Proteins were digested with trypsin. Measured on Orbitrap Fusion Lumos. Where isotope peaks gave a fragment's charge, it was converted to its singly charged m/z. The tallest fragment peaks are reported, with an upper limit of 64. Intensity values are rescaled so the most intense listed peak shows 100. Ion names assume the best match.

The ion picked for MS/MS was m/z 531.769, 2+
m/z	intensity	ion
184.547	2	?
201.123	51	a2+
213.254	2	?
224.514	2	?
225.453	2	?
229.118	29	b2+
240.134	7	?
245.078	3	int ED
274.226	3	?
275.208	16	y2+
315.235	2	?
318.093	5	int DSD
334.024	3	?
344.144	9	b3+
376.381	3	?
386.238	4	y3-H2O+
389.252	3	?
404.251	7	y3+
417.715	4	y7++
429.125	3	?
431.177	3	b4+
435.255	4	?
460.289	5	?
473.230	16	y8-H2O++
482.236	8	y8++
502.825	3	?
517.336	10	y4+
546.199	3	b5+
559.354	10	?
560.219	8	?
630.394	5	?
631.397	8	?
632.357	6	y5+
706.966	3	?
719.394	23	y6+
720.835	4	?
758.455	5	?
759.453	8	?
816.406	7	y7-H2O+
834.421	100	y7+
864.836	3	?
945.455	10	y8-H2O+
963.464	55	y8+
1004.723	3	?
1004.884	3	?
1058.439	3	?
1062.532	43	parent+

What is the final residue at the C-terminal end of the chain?
That is lysine (K).

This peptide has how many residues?
Residues: 9.

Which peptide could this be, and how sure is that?
VEDSDIEKK [confident, 99%]

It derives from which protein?
ARF guanine-nucleotide exchange factor 2 (GEA2, P39993), residues 1392 to 1400.

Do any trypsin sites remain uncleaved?
1, on the C-terminal side of K8.

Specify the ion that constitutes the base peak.
You are looking at y7+ at m/z 834.421, which corresponds to the last 7 residues (DSDIEKK), charge 1+.

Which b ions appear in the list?
b2, b3, b4 and b5.